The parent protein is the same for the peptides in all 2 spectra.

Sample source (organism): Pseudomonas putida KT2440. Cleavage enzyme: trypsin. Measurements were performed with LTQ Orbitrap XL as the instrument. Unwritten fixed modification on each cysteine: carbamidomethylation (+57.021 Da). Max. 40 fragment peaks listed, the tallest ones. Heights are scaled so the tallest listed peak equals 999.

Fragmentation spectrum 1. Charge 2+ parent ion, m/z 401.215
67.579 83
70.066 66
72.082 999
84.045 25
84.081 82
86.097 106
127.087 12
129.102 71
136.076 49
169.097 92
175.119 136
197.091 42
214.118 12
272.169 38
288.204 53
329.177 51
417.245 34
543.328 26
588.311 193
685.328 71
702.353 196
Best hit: VNGNELR
Est. probability: 99%
Identified fragments: y1 at 175.119; y2 at 288.204; y3 at 417.245; y5 at 588.311; y6 at 702.353; b2 at 214.118; y6-NH3 at 685.328; b2-NH3 at 197.091; immonium V at 72.082; immonium E-H2O at 84.045; immonium L/I at 86.097

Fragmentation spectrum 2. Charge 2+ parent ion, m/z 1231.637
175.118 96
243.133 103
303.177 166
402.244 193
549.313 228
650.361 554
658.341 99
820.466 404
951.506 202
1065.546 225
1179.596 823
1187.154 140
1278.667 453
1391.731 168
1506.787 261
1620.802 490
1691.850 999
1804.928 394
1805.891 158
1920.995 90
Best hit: EIVSTQIANDLVNNMGITFVQR
Est. probability: 99%
Identified fragments: y1 at 175.118; y2 at 303.177; y3 at 402.244; y4 at 549.313; y5 at 650.361; y7 at 820.466; y8 at 951.506; y9 at 1065.546; y10 at 1179.596; y11 at 1278.667; y12 at 1391.731; y13 at 1506.787; y14 at 1620.802; y15 at 1691.850; y16 at 1804.928; b2 at 243.133; b6 at 658.341

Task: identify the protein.
NAD-specific glutamate dehydrogenase (gdhB, Q88L55).